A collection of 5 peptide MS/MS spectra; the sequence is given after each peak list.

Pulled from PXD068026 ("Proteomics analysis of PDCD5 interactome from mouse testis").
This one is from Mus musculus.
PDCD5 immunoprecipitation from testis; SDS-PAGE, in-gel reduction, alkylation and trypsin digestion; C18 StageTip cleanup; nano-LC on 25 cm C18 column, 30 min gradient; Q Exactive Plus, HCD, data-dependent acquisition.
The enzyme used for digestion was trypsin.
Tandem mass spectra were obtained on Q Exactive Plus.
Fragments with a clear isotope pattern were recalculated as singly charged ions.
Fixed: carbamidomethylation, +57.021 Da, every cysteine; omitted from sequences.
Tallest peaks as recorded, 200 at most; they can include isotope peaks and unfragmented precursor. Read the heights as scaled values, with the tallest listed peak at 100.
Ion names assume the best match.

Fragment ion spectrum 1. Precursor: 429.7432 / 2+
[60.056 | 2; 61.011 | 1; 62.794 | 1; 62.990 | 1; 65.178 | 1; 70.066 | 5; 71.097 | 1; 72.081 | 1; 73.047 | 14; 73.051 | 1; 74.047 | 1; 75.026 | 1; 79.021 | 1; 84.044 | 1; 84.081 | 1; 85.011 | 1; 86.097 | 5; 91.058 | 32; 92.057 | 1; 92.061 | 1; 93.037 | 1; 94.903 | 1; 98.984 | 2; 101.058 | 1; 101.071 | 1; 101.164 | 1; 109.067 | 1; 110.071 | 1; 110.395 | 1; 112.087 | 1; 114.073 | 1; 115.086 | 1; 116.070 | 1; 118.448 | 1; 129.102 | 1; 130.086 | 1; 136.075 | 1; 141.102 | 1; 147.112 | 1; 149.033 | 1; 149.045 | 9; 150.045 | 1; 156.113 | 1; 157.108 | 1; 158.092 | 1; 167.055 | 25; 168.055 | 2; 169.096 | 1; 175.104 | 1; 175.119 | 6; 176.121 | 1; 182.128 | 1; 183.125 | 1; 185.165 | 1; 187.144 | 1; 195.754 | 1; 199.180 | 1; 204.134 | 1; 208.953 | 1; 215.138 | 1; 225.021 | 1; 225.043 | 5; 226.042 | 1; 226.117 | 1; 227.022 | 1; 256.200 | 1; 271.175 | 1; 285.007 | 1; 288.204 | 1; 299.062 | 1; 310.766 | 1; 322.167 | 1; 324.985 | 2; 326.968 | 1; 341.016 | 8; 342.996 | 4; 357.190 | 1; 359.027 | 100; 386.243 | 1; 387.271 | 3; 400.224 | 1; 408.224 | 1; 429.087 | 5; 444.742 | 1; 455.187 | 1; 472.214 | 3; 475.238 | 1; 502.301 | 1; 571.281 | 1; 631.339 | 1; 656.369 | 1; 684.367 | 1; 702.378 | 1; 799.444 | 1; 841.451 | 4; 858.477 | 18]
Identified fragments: 175.119 = y1 +R | 288.204 = y2 +L | 387.271 = y3 +V | 502.301 = y4 +D | 631.339 = y5 +E | 702.378 = y6 +A | 357.190 = b3 +RAE | 472.214 = b4 +D | 571.281 = b5 +V | 684.367 = b6 +L | 157.108 = y1-18 | 158.092 = y1-17 | 271.175 = y2-17 | 455.187 = b4-17 | 656.369 = a6 | 858.477 = precursor | 72.081 = imm. V | 84.044 = imm. E-18 | 86.097 = imm. L/I | 112.087 = imm. R-17 | 176.121 = y1 isotope
Peptide: RAEDVLR (90%)

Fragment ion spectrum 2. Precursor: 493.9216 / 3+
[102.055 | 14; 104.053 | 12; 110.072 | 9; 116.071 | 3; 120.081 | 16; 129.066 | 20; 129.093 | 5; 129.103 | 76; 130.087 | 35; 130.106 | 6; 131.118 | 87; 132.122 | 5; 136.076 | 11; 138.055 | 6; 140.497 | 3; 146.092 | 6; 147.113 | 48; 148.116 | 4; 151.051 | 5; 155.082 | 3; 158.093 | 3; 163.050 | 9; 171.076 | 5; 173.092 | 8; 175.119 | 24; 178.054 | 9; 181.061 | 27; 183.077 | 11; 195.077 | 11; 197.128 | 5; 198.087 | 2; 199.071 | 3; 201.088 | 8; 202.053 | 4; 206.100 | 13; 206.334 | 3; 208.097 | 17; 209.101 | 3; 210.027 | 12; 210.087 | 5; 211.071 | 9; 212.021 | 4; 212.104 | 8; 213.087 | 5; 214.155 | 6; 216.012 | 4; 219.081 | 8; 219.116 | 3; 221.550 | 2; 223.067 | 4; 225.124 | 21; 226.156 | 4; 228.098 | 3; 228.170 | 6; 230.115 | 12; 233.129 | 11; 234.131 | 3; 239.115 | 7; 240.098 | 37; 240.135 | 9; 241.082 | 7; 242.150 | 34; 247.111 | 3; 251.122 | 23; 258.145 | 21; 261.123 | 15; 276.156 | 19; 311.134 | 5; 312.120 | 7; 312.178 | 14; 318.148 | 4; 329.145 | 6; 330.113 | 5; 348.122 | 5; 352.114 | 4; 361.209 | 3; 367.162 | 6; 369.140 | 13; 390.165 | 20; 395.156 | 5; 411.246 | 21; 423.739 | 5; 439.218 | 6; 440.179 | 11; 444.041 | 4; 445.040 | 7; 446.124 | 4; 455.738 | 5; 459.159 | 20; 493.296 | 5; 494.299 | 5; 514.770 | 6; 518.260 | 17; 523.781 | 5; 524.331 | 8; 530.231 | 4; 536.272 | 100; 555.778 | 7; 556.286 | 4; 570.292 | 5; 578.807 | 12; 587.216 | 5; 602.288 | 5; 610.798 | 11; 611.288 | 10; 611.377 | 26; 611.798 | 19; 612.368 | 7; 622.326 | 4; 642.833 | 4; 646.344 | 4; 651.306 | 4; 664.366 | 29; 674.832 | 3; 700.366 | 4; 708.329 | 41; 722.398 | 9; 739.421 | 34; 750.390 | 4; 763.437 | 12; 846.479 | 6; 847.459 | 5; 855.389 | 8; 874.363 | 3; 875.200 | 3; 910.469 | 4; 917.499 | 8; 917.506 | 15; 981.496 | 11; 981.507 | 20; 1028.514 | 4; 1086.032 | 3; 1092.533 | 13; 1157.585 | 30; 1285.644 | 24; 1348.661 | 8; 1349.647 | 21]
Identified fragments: 147.113 = y1 +K | 276.156 = y2 +E | 439.218 = y3 +Y | 536.272 = y4 +P | 664.366 = y5 +K | 763.437 = y6 +V | 910.469 = y7 +M[Oxidation] | 455.738 = y7(2+) | 981.507 = y8 +A | 555.778 = y9(2+) +E | 242.150 = b2 +LQ | 570.292 = b5 +QEA | 129.103 = y1-18 | 130.087 = y1-17 | 258.145 = y2-18 | 518.260 = y4-18 | 423.739 = y7-64(2+) | 917.506 = y8-64 | 1092.533 = y9-18 | 523.781 = y9-64(2+) | 610.798 = y10-18(2+) | 1348.661 = y11-18 | 1349.647 = y11-17 | 674.832 = y11-18(2+) | 225.124 = b2-17 | 214.155 = a2 | 311.134 = int(QEA-18) | 318.148 = int(AM[Oxidation]V) | 329.145 = int(QEA) | 330.113 = int(EAM[Oxidation]-18) | 348.122 = int(EAM[Oxidation]) | 390.165 = int(PYE) | 102.055 = imm. E | 104.053 = imm. M | 136.076 = imm. Y | 130.106 = y1-18 isotope | 148.116 = y1 isotope
Peptide: LQQEAM[Oxidation]VKPYEK (99%)

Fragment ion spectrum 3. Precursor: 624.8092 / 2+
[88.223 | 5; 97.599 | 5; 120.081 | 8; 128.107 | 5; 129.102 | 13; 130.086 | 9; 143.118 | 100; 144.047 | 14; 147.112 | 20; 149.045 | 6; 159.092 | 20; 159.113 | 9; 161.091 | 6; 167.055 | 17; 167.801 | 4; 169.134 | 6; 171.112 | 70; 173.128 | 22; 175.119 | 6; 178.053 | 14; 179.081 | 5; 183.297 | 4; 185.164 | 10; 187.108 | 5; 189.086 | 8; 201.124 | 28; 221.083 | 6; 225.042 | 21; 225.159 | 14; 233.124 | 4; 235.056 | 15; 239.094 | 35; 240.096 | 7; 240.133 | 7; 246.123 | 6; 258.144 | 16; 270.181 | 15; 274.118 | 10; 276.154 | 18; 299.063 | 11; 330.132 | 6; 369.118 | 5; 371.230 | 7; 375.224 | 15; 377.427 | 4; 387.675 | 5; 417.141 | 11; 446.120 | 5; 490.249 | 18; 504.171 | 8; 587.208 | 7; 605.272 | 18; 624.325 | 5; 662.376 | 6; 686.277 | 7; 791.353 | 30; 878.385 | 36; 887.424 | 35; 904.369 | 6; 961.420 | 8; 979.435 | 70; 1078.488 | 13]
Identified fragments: 147.112 = y1 +K | 276.154 = y2 +E | 375.224 = y3 +V | 490.249 = y4 +D | 605.272 = y5 +D | 791.353 = y6 +W | 878.385 = y7 +S | 979.435 = y8 +T | 171.112 = b2 +GL | 270.181 = b3 +V | 371.230 = b4 +T | 129.102 = y1-18 | 130.086 = y1-17 | 258.144 = y2-18 | 961.420 = y8-18 | 143.118 = a2 | 161.091 = int(TS-28) | 173.128 = int(VT-28) | 189.086 = int(TS) | 201.124 = int(VT) | 246.123 = int(SW-28) | 274.118 = int(SW) | 417.141 = int(WDD) | 504.171 = int(SWDD) | 159.092 = imm. W
Peptide: GLVTSWDDVEK (99%)

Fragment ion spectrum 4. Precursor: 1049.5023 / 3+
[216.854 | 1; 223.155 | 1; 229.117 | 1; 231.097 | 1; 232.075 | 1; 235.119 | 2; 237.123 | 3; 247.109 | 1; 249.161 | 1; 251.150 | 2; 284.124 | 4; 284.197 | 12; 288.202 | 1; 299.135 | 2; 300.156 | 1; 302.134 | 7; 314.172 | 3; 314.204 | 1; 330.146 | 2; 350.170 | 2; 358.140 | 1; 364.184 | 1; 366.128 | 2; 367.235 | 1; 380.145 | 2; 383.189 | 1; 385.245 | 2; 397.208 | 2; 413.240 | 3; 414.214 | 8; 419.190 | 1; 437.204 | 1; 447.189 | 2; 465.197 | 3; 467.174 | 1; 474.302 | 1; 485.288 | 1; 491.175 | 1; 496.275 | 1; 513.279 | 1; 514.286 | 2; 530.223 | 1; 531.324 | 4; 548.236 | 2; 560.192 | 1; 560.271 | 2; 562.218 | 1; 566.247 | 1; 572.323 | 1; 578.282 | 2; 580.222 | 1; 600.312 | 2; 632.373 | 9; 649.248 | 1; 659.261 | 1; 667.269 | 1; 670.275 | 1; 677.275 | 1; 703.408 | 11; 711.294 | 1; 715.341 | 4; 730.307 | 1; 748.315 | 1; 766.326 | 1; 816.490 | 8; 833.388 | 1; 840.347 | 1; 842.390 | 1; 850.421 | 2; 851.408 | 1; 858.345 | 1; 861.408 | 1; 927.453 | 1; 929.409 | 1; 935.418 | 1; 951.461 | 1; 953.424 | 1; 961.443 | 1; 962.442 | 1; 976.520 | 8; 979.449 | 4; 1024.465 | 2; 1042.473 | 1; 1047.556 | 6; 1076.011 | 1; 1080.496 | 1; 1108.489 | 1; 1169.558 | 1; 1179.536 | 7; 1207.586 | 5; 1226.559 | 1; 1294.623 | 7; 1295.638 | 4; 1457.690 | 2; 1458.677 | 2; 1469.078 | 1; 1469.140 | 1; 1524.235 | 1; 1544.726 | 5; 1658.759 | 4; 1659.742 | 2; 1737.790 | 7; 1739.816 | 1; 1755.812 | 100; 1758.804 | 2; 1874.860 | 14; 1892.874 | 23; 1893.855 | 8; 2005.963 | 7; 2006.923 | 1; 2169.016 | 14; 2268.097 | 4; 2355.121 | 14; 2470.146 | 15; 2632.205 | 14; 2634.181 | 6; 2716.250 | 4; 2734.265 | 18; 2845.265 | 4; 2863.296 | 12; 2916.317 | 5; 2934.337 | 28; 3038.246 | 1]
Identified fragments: 288.202 = y2 +LR | 474.302 = y4 +SV | 531.324 = y5 +G | 632.373 = y6 +T | 703.408 = y7 +A | 816.490 = y8 +L | 976.520 = y9 +C | 1047.556 = y10 +A | 1207.586 = y11 +C | 1294.623 = y12 +S | 1457.690 = y13 +Y | 1544.726 = y14 +S | 1658.759 = y15 +N | 1755.812 = y16 +P | 1892.874 = y17 +H | 2005.963 = y18 +L | 2169.016 = y19 +Y | 2268.097 = y20 +V | 2355.121 = y21 +S | 2470.146 = y22 +D | 2734.265 = y24 +TY | 2863.296 = y25 +E | 2934.337 = y26 +A | 284.197 = b3 +VLA | 413.240 = b4 +E | 514.286 = b5 +T | 1737.790 = y16-18 | 1874.860 = y17-18 | 1076.011 = y19-18(2+) | 1169.558 = y21-17(2+) | 2716.250 = y24-18 | 2845.265 = y25-18 | 2916.317 = y26-18 | 496.275 = b5-18 | 961.443 = b17-18(2+) | 385.245 = a4 | 223.155 = int(LH-28) | 231.097 = int(ET) | 232.075 = int(CA) | 235.119 = int(HP) | 251.150 = int(LH) | 284.124 = int(AET-18) | 299.135 = int(PNS) | 302.134 = int(AET) | 314.172 = int(LAE) | 350.170 = int(SVY) | 366.128 = int(YDS) | 380.145 = int(TYD) | 414.214 = int(YLH) | 465.197 = int(AETY) | 467.174 = int(TYDS) | 513.279 = int(VYLH)
Peptide: VLAETYDSVYLHPNSYSCACLATGSVLR (99%)

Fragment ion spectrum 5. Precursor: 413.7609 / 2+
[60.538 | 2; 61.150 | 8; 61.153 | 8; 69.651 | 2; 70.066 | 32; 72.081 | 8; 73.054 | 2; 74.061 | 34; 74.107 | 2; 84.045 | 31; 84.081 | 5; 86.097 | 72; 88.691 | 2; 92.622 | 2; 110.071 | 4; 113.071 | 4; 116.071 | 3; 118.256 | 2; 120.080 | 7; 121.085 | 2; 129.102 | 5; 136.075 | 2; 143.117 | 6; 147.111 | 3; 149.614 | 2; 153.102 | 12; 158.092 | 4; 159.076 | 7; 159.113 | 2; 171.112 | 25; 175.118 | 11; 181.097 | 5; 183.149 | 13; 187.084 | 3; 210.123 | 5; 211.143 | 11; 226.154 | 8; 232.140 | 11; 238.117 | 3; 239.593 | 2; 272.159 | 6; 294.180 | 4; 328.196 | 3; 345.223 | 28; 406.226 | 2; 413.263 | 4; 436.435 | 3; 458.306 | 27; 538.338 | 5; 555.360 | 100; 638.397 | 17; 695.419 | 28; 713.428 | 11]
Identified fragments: 175.118 = y1 +R | 232.140 = y2 +G | 345.223 = y3 +L | 458.306 = y4 +L | 555.360 = y5 +P | 713.428 = y7 +GT | 171.112 = b2 +LG | 272.159 = b3 +T | 158.092 = y1-17 | 328.196 = y3-17 | 538.338 = y5-17 | 638.397 = y6-18 | 695.419 = y7-18 | 153.102 = b2-18 | 143.117 = a2 | 159.076 = int(GT) | 183.149 = int(PL-28) | 211.143 = int(PL) | 70.066 = imm. P | 74.061 = imm. T | 86.097 = imm. L/I
Peptide: LGTPLLGR (99%)